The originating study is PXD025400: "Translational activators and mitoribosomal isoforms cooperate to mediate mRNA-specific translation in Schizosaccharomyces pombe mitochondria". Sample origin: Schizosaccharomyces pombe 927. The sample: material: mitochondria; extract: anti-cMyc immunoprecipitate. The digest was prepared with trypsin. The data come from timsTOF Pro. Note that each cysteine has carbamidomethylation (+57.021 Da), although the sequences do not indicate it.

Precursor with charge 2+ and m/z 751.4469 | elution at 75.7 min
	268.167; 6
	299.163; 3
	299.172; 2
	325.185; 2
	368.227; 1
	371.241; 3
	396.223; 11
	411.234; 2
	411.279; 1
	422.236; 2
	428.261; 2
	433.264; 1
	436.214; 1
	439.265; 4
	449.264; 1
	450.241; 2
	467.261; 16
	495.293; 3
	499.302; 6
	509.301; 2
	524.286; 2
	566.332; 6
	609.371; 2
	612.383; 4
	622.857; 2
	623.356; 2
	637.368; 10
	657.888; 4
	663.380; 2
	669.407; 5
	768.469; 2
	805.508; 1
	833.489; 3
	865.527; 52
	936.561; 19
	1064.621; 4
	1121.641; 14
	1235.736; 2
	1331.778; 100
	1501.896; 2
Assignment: GIPLGQAPVGLAGPVR
Chance of being right: 0.99
Calculated mass: 1500.8776 Da; Precursor mass error: +1.1 ppm; Share of listed intensity explained: 91%; Backbone bonds with an ion: 12 of 15; Neutral mass: 1500.879 Da
Fragment ions: y3 (371.24), y4 (428.26), y5 (499.30), y6 (612.38), y7 (669.41), y8 (768.47), y9 (865.53), y9^2+ (433.26), y10 (936.56), y11 (1064.62), y12 (1121.64), y14 (1331.78), b3 (268.17), b6 (566.33), b7 (637.37), b9 (833.49), y4-NH3 (411.23), y14-NH3^2+ (657.89), a7 (609.37), prec (1501.90), internal LGQ (299.17), internal APVG (325.19), internal PLGQ (396.22), internal PLGQA (467.26), internal PVGLAG (495.29)